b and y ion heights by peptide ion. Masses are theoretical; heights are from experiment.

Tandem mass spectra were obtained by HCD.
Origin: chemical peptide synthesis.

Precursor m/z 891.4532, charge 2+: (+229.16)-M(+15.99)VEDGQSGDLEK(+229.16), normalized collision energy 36
376.276   68 <y1>
377.206   23 <b1>
476.274   8 <b2>
505.318   20 <y2>
605.317   8 <b3>
618.402   84 <y3>
720.344   24 <b4>
733.429   10 <y4>
790.451   18 <y5>
877.483   31 <y6>
905.424   11 <b6>
1005.541   4 <y7>
1062.563   100 <y8>
1164.504   15 <b9>
1177.590   22 <y9>
1306.632   29 <y10>
1405.701   19 <y11>

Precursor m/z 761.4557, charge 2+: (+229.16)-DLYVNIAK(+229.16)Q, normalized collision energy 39
147.076   6 <y1>
345.197   100 <b1>
458.281   57 <b2>
504.334   23 <y2>
575.371   33 <y3>
621.345   59 <b3>
720.413   24 <b4>
802.498   17 <y5>
834.456   39 <b5>
901.567   10 <y6>
947.540   13 <b6>
1018.577   9 <b7>
1064.630   7 <y7>
1177.714   5 <y8>

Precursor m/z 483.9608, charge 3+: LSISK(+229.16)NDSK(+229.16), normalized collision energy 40
201.123   38 <b2>
376.276   100 <y1>
463.308   96 <y2>
494.287   4 <b7(2+)>
525.321   24 <y5(2+)>
568.837   74 <y6(2+)>
578.335   26 <y3>
668.895   17 <y8(2+)>
692.378   29 <y4>

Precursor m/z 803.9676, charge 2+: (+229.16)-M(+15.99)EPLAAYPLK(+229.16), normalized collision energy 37
376.276   42 <y1>
377.206   8 <b1>
489.360   6 <y2>
506.248   10 <b2>
586.413   100 <y3>
603.301   1 <b3>
716.385   4 <b4>
749.476   29 <y4>
787.422   6 <b5>
820.513   15 <y5>
858.459   8 <b6>
891.550   12 <y6>
1004.634   3 <y7>
1021.523   4 <b7>
1101.687   19 <y8>
1230.729   3 <y9>

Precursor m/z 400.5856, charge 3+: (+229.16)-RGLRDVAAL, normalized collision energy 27
132.102   61 <y1>
193.639   5 <b1(2+)>
203.139   32 <y2>
274.176   3 <y3>
356.743   4 <b4(2+)>
373.245   6 <y4>
414.256   61 <b5(2+)>
463.790   11 <b6(2+)>
499.309   65 <b7(2+)>
534.827   100 <b8(2+)>
757.457   3 <y7>
814.478   3 <y8>

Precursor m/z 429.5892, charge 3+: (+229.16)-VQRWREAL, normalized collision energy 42
132.102   71 <y1>
203.139   14 <y2>
307.203   64 <b3(2+)>
329.239   100 <b1>
400.242   20 <b4(2+)>
457.297   76 <b2>
479.764   7 <y7(2+)>
488.283   31 <y4>
674.362   37 <y5>
799.478   14 <b4>

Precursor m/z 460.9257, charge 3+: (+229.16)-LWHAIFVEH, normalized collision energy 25
156.077   55 <y1>
285.119   16 <y2>
322.674   2 <y5(2+)>
333.700   100 <b3(2+)>
343.254   3 <b1>
369.218   92 <b4(2+)>
384.188   10 <y3>
425.760   42 <b5(2+)>
426.722   5 <y7(2+)>
499.295   37 <b6(2+)>
519.761   1 <y8(2+)>
529.334   10 <b2>
531.256   35 <y4>
548.829   16 <b7(2+)>
613.350   24 <b8(2+)>
644.340   28 <y5>
666.393   11 <b3>
715.377   29 <y6>
737.430   6 <b4>
850.514   2 <b5>
997.582   1 <b6>

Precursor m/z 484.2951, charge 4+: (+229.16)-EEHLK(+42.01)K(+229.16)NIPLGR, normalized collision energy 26
175.119   4 <y1>
221.642   7 <y4(2+)>
313.161   32 <b3(2+)>
345.224   3 <y3>
359.213   13 <b1>
369.703   4 <b4(2+)>
422.592   16 <b6(3+)>
437.289   16 <y9(3+)>
442.277   83 <y4>
454.756   10 <b5(2+)>
460.606   47 <b7(3+)>
482.975   6 <y10(3+)>
488.255   16 <b2>
498.301   100 <b8(3+)>
513.835   33 <y7(2+)>
525.989   24 <y11(3+)>
555.361   4 <y5>
568.347   5 <b10(3+)>
598.887   37 <y8(2+)>
625.314   31 <b3>
655.430   45 <y9(2+)>
669.404   9 <y6>
690.406   3 <b7(2+)>
738.398   3 <b4>
746.948   5 <b8(2+)>

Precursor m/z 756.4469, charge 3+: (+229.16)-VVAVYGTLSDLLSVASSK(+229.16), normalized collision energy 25
376.276   52 <y1>
460.784   10 <y7(2+)>
463.308   43 <y2>
517.326   23 <y8(2+)>
550.340   77 <y3>
598.413   23 <b4>
618.356   13 <y10(2+)>
621.377   100 <y4>
674.898   55 <y11(2+)>
720.445   30 <y5>
761.476   8 <b5>
807.477   50 <y6>
919.545   18 <b7>
920.561   15 <y7>
1032.629   7 <b8>
1234.688   14 <b10>
1235.704   15 <y10>

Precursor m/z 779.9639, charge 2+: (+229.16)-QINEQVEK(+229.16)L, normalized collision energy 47
358.229   100 <b1>
359.239   8 <y4(2+)>
471.313   17 <b2>
489.360   13 <y2>
585.356   15 <b3>
618.402   8 <y3>
714.398   13 <b4>
717.471   3 <y4>
842.457   11 <b5>
845.529   1 <y5>
941.525   2 <b6>
1070.568   2 <b7>
1088.615   1 <y7>

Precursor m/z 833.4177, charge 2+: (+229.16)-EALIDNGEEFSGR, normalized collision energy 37
175.119   34 <y1>
232.140   12 <y2>
319.172   13 <y3>
359.213   88 <b1>
430.250   93 <b2>
466.241   43 <y4>
543.334   94 <b3>
595.283   32 <y5>
656.418   41 <b4>
724.326   4 <y6>
771.445   61 <b5>
781.348   14 <y7>
885.488   11 <b6>
895.390   100 <y8>
942.509   11 <b7>
1010.417   24 <y9>
1071.552   15 <b8>
1123.501   19 <y10>
1200.595   14 <b9>
1236.585   13 <y11>
1307.623   25 <y12>
1347.663   2 <b10>
1434.695   1 <b11>

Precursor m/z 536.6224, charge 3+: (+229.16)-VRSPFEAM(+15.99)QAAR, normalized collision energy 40
175.119   100 <y1>
243.174   47 <b2(2+)>
246.156   12 <y2>
286.690   15 <b3(2+)>
317.193   24 <y3>
329.239   14 <b1>
335.216   2 <b4(2+)>
408.750   10 <b5(2+)>
445.252   36 <y4>
473.271   47 <b6(2+)>
485.340   3 <b2>
508.790   41 <b7(2+)>
582.308   12 <b8(2+)>
663.324   5 <y6>
681.856   5 <b10(2+)>
717.374   3 <b11(2+)>
792.367   3 <y7>
816.493   3 <b5>
945.536   12 <b6>
1016.573   8 <b7>